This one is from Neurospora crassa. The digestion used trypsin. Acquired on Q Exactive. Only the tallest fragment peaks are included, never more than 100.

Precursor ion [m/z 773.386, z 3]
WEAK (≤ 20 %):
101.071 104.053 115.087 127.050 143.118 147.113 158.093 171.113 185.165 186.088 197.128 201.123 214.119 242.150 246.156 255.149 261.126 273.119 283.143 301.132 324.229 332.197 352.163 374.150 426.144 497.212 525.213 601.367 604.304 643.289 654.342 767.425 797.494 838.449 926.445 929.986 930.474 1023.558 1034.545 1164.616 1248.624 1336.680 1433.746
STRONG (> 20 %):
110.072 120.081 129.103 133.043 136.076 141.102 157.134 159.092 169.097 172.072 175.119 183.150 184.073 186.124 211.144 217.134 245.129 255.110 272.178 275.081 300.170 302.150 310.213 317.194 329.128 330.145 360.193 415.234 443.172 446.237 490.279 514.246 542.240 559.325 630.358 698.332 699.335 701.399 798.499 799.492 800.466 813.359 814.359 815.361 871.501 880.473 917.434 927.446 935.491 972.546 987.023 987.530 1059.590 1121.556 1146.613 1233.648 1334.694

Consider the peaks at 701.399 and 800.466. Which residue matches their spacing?
Gap 99.067: valine (V), residue mass 99.068.

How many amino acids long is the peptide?
23 residues.

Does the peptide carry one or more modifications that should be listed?
Yes, the following: cyclisation to pyroglutamate on the N-terminus and carbamidomethylation on C7.

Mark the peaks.
1334.69 -> y14, 701.40 -> y7, 120.08 -> F immonium, 175.12 -> y1, 443.17 -> internal PAC(cam)N, 630.36 -> y6, 329.13 -> internal PAC(cam), 800.47 -> y8, 542.24 -> internal PAC(cam)NV, 1233.65 -> y13, 330.15 -> b3, 871.50 -> y9, 446.24 -> y4, 1146.61 -> y12, 317.19 -> y3, 559.33 -> y5, 1059.59 -> y11, 972.55 -> y10, 133.04 -> C(cam) immonium, 300.17 -> y3-NH3, 302.15 -> a3, 374.15 -> internal C(cam)NV, 101.07 -> Q immonium, 158.09 -> y1-NH3, 246.16 -> y2, 332.20 -> internal FAI, 643.29 -> internal PAC(cam)NVT, 1433.75 -> y15, 242.15 -> internal AVA

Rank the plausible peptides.
(pyro)-QFAIPAC(cam)NVTSSSTAVAALEAAR
Assignment confidence: high, 99%

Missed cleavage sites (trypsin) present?
No missed sites.

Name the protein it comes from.
Fructose-bisphosphate aldolase (fba, P53444), residues 30 to 52.